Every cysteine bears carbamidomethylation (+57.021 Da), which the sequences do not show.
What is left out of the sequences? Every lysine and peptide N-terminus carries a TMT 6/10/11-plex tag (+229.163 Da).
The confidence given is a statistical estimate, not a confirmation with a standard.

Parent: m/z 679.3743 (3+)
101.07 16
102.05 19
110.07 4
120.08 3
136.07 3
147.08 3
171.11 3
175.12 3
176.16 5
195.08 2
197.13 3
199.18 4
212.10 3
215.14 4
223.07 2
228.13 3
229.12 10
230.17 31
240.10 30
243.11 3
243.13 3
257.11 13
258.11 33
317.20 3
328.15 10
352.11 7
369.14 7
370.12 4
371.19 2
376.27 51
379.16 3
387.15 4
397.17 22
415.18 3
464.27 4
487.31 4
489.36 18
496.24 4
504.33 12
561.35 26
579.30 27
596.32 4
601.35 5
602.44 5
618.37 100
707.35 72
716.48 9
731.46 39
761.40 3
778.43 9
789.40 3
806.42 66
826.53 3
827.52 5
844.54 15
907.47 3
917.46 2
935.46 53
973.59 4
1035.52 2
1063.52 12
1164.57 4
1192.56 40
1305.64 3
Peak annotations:
- 376.27: y1+ +K
- 504.33: y2+ +Q
- 561.35: y3+ +G
- 618.37: y4+ +G
- 731.46: y5+ +L
- 844.54: y6+ +I
- 973.59: y7+ +E
- 317.20: b1+ +S
- 464.27: b2+ +F
- 579.30: b3+ +D
- 707.35: b4+ +Q
- 806.42: b5+ +V
- 935.46: b6+ +E
- 1063.52: b7+ +Q
- 1192.56: b8+ +E
- 1305.64: b9+ +I
- 601.35: y4-NH3+
- 827.52: y6-NH3+
- 789.40: b5-NH3+
- 917.46: b6-H2O+
- 778.43: a5+
- 907.47: a6+
- 1035.52: a7+
- 1164.57: a8+
- 171.11: int LG
- 215.14: int EI-CO
- 228.13: int QV
- 229.12: int VE
- 240.10: int EQ-H2O
- 243.11: int GGQ
- 243.13: int EI
- 258.11: int EQ
- 369.14: int EQE-H2O
- 371.19: int QEI
- 387.15: int EQE
- 101.07: imm. Q
- 102.05: imm. E
- 120.08: imm. F
- 230.17: cleaved tag
ID: SFDQVEQEILGGQK, probability 99%
Formula: C84[13C]8H148N20[15N]2O29
Monoisotopic mass: 2035.0992 Da
Precursor error: +0.9 ppm
Cleavages seen: 13 of 13
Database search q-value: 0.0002
Protein's organism: Nematostella vectensis
Observed mass: 2035.101 Da

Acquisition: Species sampled: Nematostella vectensis. Recorded for this sample: material: decellularized mesoglea (extracellular matrix). Protein cleavage by trypsin. Spectra were acquired on Q Exactive.